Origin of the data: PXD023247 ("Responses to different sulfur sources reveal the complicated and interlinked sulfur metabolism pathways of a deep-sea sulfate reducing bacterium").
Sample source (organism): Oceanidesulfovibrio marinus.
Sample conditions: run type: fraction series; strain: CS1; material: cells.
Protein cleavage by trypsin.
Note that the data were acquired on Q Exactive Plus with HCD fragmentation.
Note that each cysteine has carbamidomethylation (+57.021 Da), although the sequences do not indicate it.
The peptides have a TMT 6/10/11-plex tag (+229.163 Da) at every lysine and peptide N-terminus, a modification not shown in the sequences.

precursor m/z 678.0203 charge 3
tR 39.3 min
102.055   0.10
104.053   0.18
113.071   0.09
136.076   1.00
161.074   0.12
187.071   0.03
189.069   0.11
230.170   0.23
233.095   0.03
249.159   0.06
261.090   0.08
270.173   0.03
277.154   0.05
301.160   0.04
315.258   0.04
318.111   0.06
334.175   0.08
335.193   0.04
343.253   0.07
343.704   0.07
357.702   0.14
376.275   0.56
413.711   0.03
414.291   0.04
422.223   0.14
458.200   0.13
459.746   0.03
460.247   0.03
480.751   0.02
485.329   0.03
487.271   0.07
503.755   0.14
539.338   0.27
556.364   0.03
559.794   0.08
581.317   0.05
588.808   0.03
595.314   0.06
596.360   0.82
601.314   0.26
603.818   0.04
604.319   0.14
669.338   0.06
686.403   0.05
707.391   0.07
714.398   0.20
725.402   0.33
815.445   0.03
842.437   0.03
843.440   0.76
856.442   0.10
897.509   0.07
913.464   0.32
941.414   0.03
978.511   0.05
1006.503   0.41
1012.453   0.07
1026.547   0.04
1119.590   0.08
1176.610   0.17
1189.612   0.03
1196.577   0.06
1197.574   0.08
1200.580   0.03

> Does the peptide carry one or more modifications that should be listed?
No reportable modification.

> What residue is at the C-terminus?
Lysine, written K.

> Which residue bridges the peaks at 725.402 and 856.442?
Observed difference: 131.040. Matching residue: methionine (M). Residue mass: 131.040.

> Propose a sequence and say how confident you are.
#1 EQNIEYLGMEGYK [99%]

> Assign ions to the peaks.
102.055 is E immonium; 104.053 is M immonium; 136.076 is Y immonium; 161.074 is GM-CO internal; 187.071 is EG internal; 189.069 is GM internal; 230.170 is tag ion; 233.095 is ME-CO internal; 249.159 is YL-CO internal; 261.090 is ME internal; 270.173 is y_2++; 277.154 is YL internal; 318.111 is GME internal; 334.175 is YLG internal; 376.275 is y_1+; 487.271 is b_2+; 539.338 is y_2+; 595.314 is y_8++; 596.360 is y_3+; 601.314 is b_3+; 686.403 is a_4+; 707.391 is y_4-H2O+; 714.398 is b_4+; 725.402 is y_4+; 815.445 is a_5+; 843.440 is b_5+; 856.442 is y_5+; 913.464 is y_6+; 978.511 is a_6+; 1006.503 is b_6+; 1026.547 is y_7+; 1119.590 is b_7+; 1176.610 is b_8+; 1189.612 is y_8+

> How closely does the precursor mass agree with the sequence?
The mass error is +0.1 ppm, as the calculated m/z is 678.0202.

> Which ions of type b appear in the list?
b2, b3, b4, b5, b6, b7 and b8.